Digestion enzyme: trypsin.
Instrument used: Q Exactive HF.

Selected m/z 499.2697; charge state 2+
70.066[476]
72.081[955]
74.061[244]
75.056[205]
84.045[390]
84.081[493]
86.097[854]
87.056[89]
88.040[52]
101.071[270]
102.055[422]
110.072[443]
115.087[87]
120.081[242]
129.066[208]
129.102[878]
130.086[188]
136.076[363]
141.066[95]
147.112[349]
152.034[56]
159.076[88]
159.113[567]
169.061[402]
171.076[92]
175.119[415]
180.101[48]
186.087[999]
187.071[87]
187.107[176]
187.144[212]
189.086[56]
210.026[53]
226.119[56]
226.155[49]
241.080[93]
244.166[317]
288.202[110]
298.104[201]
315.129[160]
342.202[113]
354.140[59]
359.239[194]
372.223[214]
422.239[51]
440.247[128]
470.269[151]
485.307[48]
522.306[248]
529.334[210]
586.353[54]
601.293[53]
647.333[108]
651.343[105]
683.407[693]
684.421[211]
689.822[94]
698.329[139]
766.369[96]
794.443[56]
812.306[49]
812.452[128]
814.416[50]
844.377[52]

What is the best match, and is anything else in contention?
GQEPTIGAPK, 0.99

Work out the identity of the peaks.
| m/z | ion |
|---|---|
| 70.07 | P immonium |
| 74.06 | T immonium |
| 84.05 | E-H2O immonium |
| 84.08 | K-NH3 immonium |
| 86.10 | L/I immonium |
| 101.07 | Q immonium |
| 102.06 | E immonium |
| 129.10 | y1-H2O |
| 130.09 | y1-NH3 |
| 147.11 | y1 |
| 169.06 | b2-NH3 |
| 186.09 | b2 |
| 226.12 | internal GAP |
| 226.16 | y2-H2O |
| 244.17 | y2 |
| 298.10 | b3-NH3 |
| 315.13 | b3 |
| 372.22 | y4 |
| 440.25 | internal PTIGA |
| 485.31 | y5 |
| 586.35 | y6 |
| 683.41 | y7 |
| 794.44 | y8-H2O |
| 812.45 | y8 |
Further peaks fit a co-eluting peptide: VSREEQDEYALR, 3+, precursor 498.91. Ions: y1 175.12, b2 187.11, y2 288.20, y3 359.24, y4 522.31, b5 601.29, y5 651.34, y6 766.37, b7 844.38